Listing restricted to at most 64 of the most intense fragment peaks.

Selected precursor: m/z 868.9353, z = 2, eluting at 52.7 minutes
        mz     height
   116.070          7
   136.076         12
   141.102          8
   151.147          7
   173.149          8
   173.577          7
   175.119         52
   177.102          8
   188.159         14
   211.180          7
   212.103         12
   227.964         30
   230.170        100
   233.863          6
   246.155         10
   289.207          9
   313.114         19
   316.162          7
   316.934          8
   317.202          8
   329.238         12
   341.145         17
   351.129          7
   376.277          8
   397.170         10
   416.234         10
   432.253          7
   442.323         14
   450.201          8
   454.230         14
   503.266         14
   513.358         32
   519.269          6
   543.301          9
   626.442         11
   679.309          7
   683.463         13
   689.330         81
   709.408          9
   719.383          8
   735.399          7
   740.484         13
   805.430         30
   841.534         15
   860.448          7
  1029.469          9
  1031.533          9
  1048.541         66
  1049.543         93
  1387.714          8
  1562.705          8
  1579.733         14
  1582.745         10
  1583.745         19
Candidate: (+229.16)-SGEADPNEIYSVAR
Confidence: 99%
PTMs: a TMT 6/10/11-plex tag on the N-terminus
Monoisotopic mass: 1735.8580 Da
Share of listed intensity explained: 42%
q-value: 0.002
Observed mass: 1735.856 Da
What each peak is: 175.119 -> y(1)+ | 246.155 -> y(2)+ | 432.253 -> y(4)+ | 1048.541 -> y(9)+ | 317.202 -> b(1)+ | 503.266 -> b(3)+ | 689.330 -> b(5)+ | 1029.469 -> b(8)+ | 289.207 -> a(1)+ | 341.145 -> int. PNE | 454.230 -> int. PNEI | 136.076 -> imm. Y | 230.170 -> intact tag

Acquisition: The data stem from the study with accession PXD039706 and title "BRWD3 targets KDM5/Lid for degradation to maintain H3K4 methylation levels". Derived from Drosophila melanogaster. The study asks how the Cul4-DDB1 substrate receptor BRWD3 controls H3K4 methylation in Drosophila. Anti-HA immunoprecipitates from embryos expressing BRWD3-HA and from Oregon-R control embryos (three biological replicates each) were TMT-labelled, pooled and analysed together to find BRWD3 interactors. Sample details: material: embryos; time: 18-24 h after egg laying; extract: anti-HA immunoprecipitation; mixed conditions: BRWD3-HA IP and Oregon-R control IP, 3 replicates each. The digest was prepared with trypsin. Note that the data were acquired on Orbitrap Fusion with HCD fragmentation.